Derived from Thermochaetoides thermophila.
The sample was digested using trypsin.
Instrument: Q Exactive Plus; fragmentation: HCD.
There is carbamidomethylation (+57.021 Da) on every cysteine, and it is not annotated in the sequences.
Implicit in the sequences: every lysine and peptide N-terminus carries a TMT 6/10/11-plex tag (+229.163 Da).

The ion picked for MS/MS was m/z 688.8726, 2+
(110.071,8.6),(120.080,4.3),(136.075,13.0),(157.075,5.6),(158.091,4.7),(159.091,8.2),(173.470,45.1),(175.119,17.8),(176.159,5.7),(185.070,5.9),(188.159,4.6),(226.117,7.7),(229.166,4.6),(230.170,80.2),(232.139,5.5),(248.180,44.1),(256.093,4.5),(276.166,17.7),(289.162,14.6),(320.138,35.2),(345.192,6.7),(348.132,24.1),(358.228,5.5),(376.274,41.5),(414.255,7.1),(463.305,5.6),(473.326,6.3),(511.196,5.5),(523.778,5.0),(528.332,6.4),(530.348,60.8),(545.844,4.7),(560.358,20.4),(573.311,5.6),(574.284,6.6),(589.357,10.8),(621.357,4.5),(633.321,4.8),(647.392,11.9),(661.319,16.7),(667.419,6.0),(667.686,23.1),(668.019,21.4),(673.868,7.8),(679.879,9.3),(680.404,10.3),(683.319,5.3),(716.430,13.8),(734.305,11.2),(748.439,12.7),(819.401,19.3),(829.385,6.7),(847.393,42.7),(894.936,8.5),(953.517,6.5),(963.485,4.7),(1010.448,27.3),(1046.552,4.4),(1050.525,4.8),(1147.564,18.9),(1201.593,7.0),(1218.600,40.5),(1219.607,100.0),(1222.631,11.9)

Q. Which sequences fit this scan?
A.
1. PSCSWPGK 99%

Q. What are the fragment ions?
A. Imm-W at 159.09 | tag ion at 230.17 | y1 at 376.27 | b2 at 414.26 | y3 at 530.35 | b3 at 574.28 | a4 at 633.32 | b4 at 661.32 | y4 at 716.43 | a5 at 819.40 | b5-H2O at 829.39 | b5 at 847.39 | y6 at 963.49 | y7 at 1050.53

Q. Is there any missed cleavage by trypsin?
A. None were missed.

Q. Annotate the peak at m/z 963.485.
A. Peak at m/z 963.485, assigned y6: the last 6 residues (CSWPGK), charge 1+.